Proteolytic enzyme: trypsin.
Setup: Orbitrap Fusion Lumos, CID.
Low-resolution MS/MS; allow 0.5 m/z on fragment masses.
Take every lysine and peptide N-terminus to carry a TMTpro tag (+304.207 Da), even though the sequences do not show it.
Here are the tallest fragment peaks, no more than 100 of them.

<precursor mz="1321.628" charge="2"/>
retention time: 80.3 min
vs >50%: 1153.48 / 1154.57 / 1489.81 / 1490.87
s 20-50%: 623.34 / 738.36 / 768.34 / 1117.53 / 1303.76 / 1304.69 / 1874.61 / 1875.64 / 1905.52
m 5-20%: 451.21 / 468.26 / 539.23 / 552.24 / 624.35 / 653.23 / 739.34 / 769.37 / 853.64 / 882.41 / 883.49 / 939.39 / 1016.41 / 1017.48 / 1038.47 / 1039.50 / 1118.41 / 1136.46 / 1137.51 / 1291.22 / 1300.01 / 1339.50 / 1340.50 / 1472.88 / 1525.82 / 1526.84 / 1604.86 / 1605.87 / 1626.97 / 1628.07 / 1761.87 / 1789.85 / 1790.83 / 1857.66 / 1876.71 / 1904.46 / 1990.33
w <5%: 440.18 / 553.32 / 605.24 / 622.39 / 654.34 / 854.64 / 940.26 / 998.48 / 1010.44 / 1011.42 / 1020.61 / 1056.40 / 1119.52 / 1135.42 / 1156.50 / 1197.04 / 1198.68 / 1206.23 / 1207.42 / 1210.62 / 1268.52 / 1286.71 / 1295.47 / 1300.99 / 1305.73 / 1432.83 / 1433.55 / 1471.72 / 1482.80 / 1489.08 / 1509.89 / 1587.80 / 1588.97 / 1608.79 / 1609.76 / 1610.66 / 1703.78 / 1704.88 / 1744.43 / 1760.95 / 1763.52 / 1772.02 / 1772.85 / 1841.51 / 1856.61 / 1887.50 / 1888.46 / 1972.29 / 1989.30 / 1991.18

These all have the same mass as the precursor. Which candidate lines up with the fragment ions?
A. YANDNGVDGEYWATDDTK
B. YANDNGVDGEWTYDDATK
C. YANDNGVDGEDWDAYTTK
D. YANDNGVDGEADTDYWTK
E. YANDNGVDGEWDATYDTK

Result: B, YANDNGVDGEWTYDDATK.

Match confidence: very strong
Fragment ions: 440.18 = a1 | 451.21 = y1 | 468.26 = b1 | 539.23 = b2 | 552.24 = y2 | 553.32 = y2 M+1 | 623.34 = y3 | 624.35 = y3 M+1 | 653.23 = b3 | 654.34 = b3 M+1 | 738.36 = y4 | 739.34 = y4 M+1 | 768.34 = b4 | 769.37 = b4 M+1 | 882.41 = b5 | 939.39 = b6 | 940.26 = b6 M+1 | 998.48 = y6-H2O | 1010.44 = a7 | 1016.41 = y6 | 1017.48 = y6 M+1 | 1038.47 = b7 | 1039.50 = b7 M+1 | 1117.53 = y7 | 1118.41 = y7 M+1 | 1135.42 = b8-H2O | 1136.46 = b8-NH3 | 1137.51 = b8-NH3 M+1 | 1153.48 = b8 | 1154.57 = b8 M+1 | 1210.62 = b9 | 1303.76 = y8 | 1339.50 = b10 | 1340.50 = b10 M+1 | 1471.72 = y10-H2O | 1489.81 = y10 | 1604.86 = y11 | 1605.87 = y11 M+1 | 1608.79 = b12-H2O | 1609.76 = b12-NH3 | 1610.66 = b12-NH3 M+1 | 1703.78 = y12 | 1772.85 = b13-NH3 | 1789.85 = b13